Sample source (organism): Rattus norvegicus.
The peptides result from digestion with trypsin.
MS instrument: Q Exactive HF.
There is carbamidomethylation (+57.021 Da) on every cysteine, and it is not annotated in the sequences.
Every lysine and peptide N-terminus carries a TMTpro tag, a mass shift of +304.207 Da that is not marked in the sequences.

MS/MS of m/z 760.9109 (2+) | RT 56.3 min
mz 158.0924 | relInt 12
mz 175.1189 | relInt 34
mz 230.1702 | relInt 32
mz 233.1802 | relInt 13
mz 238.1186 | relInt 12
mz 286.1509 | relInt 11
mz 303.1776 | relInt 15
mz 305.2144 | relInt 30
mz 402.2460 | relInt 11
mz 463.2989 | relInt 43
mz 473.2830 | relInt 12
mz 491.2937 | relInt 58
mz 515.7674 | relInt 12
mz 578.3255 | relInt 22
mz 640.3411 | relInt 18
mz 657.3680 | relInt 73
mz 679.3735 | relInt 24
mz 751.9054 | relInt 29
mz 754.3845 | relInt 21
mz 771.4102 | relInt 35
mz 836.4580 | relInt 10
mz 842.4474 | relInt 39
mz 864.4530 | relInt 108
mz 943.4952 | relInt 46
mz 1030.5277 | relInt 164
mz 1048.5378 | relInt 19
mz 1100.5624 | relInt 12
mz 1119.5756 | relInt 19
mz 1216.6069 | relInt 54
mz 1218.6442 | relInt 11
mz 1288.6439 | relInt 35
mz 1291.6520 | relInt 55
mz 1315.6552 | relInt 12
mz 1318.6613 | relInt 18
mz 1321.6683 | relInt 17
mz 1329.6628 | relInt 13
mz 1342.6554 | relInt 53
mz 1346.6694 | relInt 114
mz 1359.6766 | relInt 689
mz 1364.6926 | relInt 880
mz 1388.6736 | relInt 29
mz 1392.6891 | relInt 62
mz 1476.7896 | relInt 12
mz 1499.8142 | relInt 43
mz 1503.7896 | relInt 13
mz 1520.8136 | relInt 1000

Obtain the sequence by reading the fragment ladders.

The precursor at m/z 760.9109, charge 2+, has a neutral mass of 1519.807 Da.

y series, C-terminal end first, starting from the mass of water plus a proton (19.018):
y1 175.1189: +156.1011 = R
y? 303.1776: +128.0587 = a gap consistent with Q, or A + G
y? 402.2460: +99.0684 = V
y? 473.2830: +71.0370 = A
y? 657.3680: +184.0850 = a gap consistent with P + S
y? 771.4102: +114.0422 = N
y? 842.4474: +71.0372 = A
y? 943.4952: +101.0478 = T
y? 1030.5277: +87.0325 = S
Subtracting the last y ion from MH+: 490.29 = W with the terminal +304.21

Series: b; read from: N-terminus; start: a proton (1.007):
b1 491.2937: +490.2864 = W with the terminal +304.21
b2 578.3255: +87.0318 = S
b3 679.3735: +101.0480 = T
b5 864.4530: +185.0795 = a gap consistent with A + N, or G + Q
b7 1048.5378: +184.0848 = a gap consistent with P + S
b8 1119.5756: +71.0378 = A
b9 1218.6442: +99.0686 = V
Going from the last b ion to the whole peptide (MH+ minus water): 284.16 = a gap consistent with Q + R

That gives WSTAN[gap 184.0848]AV[gap 128.0587]R; these steps do not settle the rest.

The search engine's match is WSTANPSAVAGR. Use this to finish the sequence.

- PS: calculated 184.085, observed 184.0848
- AG: calculated 128.059, observed 128.0587
The peptide's calculated mass is 1519.807 Da.

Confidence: near certain
Fragment annotation: 158.0924 y1-NH3; 175.1189 y1; 286.1509 y3-NH3; 303.1776 y3; 305.2144 whole tag; 402.2460 y4; 463.2989 a1; 473.2830 y5; 491.2937 b1; 515.7674 y11²⁺; 578.3255 b2; 640.3411 y7-NH3; 657.3680 y7; 679.3735 b3; 751.9054 precursor-H2O²⁺; 754.3845 y8-NH3; 771.4102 y8; 836.4580 a5; 842.4474 y9; 864.4530 b5; 943.4952 y10; 1030.5277 y11; 1048.5378 b7; 1119.5756 b8; 1218.6442 b9; 1520.8136 precursor